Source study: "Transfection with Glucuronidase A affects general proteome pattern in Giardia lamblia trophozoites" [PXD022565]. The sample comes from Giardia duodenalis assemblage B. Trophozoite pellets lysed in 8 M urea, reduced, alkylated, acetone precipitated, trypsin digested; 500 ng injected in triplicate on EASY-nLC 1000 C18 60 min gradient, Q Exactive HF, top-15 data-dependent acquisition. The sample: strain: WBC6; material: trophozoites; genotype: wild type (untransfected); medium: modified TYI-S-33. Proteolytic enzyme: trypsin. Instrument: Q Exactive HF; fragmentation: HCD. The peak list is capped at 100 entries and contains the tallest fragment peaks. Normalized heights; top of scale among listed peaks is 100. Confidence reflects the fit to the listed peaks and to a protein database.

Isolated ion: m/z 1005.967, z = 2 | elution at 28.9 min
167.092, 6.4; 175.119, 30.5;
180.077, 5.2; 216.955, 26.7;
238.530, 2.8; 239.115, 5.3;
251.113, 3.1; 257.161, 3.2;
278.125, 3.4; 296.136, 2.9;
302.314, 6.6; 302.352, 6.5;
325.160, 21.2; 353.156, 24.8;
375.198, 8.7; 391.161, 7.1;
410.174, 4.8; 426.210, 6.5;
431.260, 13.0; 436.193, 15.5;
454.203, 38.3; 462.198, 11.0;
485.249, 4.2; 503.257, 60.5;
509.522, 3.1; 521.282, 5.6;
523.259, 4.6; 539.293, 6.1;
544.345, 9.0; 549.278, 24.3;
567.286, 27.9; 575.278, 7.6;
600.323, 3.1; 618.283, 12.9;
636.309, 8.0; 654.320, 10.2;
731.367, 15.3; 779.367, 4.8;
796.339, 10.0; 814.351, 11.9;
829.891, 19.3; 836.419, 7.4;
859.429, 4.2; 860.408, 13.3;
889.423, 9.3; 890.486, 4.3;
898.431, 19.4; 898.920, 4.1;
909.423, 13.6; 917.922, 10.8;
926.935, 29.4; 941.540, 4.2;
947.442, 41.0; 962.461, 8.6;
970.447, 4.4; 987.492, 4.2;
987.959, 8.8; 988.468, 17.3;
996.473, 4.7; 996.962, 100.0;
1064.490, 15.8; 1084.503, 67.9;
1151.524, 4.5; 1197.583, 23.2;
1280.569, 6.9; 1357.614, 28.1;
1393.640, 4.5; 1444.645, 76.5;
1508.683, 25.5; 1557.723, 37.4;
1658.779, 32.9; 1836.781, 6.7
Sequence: SAGHTISC[Carbamidomethyl]IHSELDQAER, 0.50 or SAGHTLSC[Carbamidomethyl]IHSELDQAER, 0.50
Observed mass: 2009.919 Da
What each peak is (first sequence):
y1: 175.119
y3: 375.198
y4: 503.257
y5: 618.283
y6: 731.367
y7: 860.408
y8: 947.442
y9: 1084.503
y10: 1197.583
y11: 1357.614
y12: 1444.645
y13: 1557.723
y13^2+: 779.367
y14: 1658.779
y14^2+: 829.891
y15^2+: 898.431
y16^2+: 926.935
y17^2+: 962.461
b4: 353.156
b5: 454.203
b6: 567.286
b7: 654.320
b8: 814.351
b10: 1064.490
b11: 1151.524
b12: 1280.569
b13: 1393.640
b14: 1508.683
y4-H2O: 485.249
y15-H2O^2+: 889.423
y16-H2O^2+: 917.922
b5-H2O: 436.193
b6-H2O: 549.278
b7-H2O: 636.309
b8-H2O: 796.339
b9-H2O: 909.423
a4: 325.160
a5: 426.210
a6: 539.293
precursor-H2O^2+: 996.962
int(HT): 239.115
int(GHT-H2O): 278.125
int(GHT): 296.136
int(TISC[Carbamidomethyl]): 462.198